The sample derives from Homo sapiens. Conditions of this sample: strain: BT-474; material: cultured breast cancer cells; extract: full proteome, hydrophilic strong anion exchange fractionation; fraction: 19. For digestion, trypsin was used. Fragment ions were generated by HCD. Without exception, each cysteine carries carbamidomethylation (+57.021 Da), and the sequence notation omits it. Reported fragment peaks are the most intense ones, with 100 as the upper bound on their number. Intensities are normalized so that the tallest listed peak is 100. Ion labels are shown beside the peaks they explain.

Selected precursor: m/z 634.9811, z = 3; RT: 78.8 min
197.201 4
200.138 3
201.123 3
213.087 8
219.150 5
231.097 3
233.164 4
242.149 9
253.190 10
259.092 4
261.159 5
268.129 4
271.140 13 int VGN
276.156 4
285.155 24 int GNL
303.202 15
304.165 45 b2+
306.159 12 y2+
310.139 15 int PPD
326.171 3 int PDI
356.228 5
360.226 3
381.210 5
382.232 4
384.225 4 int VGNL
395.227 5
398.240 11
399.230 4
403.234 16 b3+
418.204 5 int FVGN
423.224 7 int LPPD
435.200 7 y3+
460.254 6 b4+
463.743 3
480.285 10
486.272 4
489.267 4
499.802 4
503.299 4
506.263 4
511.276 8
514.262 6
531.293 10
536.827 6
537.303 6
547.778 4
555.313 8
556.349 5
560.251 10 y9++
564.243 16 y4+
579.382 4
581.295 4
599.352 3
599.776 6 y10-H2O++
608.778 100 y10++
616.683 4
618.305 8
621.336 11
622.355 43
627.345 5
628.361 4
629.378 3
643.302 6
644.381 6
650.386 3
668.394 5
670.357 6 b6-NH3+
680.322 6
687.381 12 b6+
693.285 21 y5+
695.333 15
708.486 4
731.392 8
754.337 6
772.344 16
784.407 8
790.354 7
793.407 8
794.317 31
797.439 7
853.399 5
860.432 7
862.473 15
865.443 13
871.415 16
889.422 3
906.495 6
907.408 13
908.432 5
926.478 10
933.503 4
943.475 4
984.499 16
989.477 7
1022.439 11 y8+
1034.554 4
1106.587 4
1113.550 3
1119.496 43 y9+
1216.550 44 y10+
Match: (carb)-LFVGNLPPDITEEEMR
ID confidence: high, 99%
Error: +1.1 ppm
Source protein: Non-POU domain-containing octamer-binding protein (NONO, Q15233)
Protein's organism: Homo sapiens
Neutral mass: 1901.921 Da